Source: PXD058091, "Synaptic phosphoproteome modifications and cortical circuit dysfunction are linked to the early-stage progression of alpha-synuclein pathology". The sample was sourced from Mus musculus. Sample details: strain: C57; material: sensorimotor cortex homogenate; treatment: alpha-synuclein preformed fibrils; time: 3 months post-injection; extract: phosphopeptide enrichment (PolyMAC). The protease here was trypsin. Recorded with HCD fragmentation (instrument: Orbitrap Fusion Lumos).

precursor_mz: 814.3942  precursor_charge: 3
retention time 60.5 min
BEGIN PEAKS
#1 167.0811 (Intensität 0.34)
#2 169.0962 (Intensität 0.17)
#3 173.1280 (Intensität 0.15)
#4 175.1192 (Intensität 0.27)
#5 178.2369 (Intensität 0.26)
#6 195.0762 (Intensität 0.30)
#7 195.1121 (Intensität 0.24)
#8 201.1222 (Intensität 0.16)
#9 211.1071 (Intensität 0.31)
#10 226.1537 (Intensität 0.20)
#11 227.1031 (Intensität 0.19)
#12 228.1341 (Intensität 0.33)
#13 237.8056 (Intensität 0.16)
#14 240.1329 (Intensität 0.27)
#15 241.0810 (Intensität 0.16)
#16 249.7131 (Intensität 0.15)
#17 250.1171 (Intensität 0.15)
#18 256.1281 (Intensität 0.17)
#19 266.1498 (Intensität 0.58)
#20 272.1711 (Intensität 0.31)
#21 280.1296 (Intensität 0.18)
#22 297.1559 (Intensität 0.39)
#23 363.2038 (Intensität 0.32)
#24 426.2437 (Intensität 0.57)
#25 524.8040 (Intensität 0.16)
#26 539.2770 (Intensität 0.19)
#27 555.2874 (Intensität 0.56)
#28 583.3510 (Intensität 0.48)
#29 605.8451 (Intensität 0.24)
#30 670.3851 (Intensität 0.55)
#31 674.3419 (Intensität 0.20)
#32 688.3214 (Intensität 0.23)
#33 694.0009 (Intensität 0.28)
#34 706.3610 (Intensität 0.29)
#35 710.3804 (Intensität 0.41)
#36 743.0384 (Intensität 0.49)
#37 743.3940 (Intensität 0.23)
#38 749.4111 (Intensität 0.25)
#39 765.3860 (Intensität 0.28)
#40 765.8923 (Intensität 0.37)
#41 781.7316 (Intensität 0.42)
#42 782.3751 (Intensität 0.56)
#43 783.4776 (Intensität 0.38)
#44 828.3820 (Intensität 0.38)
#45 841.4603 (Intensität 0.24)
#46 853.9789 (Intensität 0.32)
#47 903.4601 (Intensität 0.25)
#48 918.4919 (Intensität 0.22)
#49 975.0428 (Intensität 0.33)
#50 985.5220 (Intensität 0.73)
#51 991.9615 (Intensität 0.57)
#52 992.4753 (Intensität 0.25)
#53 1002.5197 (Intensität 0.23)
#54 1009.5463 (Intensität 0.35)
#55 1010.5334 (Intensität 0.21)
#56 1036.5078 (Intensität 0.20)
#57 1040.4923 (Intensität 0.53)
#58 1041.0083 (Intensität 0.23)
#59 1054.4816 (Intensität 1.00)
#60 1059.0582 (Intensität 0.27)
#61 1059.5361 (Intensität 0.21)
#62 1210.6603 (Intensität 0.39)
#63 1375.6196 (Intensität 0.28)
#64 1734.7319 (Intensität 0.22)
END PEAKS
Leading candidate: VQS[Phospho]LEGEKLS[Phospho]PKSDISPLTPR (secure, 99%)
Molecular formula: C99H171N27O40P2
Calculated mass: 2440.1652 Da
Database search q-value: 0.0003
Source protein: Microtubule-associated protein 1B (Map1b, P14873)
Observed mass: 2440.161 Da
Peak identities: 175.1192 = y1 +R, 272.1711 = y2 +P, 583.3510 = y5 +PLT, 670.3851 = y6 +S, 783.4776 = y7 +I, 985.5220 = y9 +SD, 1210.6603 = y11 +PK, 605.8451 = y11^2, 228.1341 = b2 +VQ, 853.9789 = y16-H3PO4^2, 918.4919 = y17-H3PO4^2, 975.0428 = y18-H3PO4^2, 211.1071 = b2-NH3, 297.1559 = b3-H3PO4, 539.2770 = b5-H3PO4, 1036.5078 = b19-H3PO4^2, 781.7316 = precursor-H3PO4^3